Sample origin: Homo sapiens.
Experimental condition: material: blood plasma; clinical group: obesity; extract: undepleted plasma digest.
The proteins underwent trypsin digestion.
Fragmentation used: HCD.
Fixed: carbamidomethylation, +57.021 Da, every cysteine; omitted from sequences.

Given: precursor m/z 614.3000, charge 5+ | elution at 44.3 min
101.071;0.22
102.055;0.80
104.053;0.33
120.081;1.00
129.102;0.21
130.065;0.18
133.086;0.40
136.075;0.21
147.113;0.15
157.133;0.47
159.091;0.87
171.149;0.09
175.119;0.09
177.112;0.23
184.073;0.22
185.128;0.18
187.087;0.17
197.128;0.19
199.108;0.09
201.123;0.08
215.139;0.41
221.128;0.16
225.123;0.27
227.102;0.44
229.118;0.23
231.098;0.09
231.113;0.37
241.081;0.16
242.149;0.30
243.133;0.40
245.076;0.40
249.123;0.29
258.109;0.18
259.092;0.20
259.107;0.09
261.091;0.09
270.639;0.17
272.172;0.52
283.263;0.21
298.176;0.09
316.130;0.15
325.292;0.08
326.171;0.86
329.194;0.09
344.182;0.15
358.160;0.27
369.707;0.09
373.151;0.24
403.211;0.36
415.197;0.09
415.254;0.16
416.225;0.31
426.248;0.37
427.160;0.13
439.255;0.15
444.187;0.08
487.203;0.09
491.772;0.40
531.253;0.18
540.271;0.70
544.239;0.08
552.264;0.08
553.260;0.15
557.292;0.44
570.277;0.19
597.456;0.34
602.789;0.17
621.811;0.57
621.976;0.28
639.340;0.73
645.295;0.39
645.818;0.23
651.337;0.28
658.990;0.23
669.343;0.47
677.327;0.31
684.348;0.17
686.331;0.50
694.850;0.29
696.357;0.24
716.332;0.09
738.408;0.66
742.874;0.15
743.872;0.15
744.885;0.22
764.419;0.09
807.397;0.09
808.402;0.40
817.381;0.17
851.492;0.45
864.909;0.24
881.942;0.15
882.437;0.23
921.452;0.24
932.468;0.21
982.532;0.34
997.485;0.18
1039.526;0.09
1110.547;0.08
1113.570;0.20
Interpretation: ELTPEVLQEWLDELEEMMLVVHMPR with an M+1 precursor [likely, 70%]; else ELTPEVLQ[+0.9840]EWLDELEEMMLVVHMPR [long shot, 20%]
The 1 Da shift has two readings: isotope or deamidation.
Ion assignments, taking the likeliest candidate: y1 at 175.12, y2 at 272.17, y3 at 403.21, y4 at 540.27, y4²⁺ at 270.64, y5 at 639.34, y6 at 738.41, y6²⁺ at 369.71, y7 at 851.49, y7²⁺ at 426.25, y8 at 982.53, y8²⁺ at 491.77, y9 at 1113.57, y9²⁺ at 557.29, y10²⁺ at 621.81, y11²⁺ at 686.33, y12²⁺ at 742.87, y13²⁺ at 807.40, y14²⁺ at 864.91, y15²⁺ at 921.45, b2 at 243.13, b3 at 344.18, b5 at 570.28, b6 at 669.34, b9 at 1039.53, y11-H2O²⁺ at 677.33, b2-H2O at 225.12, b3-H2O at 326.17, b5-H2O at 552.26, b6-H2O at 651.34, b7-H2O at 764.42, a1 at 102.06, a2 at 215.14, internal TP at 199.11, internal EV-CO at 201.12, internal PE at 227.10, internal EV at 229.12, internal EE-CO at 231.10, internal EE-H2O at 241.08, internal LQ at 242.15, internal DE at 245.08, internal QE at 258.11, internal EE at 259.09, internal EM at 261.09, internal EW at 316.13, internal LDE at 358.16, internal WLD at 415.20, internal PEVL at 439.26, internal QEW at 444.19, internal DELE at 487.20, internal EWLD at 544.24, internal PEVLQE at 696.36, immonium Q at 101.07, immonium M at 104.05, immonium W at 159.09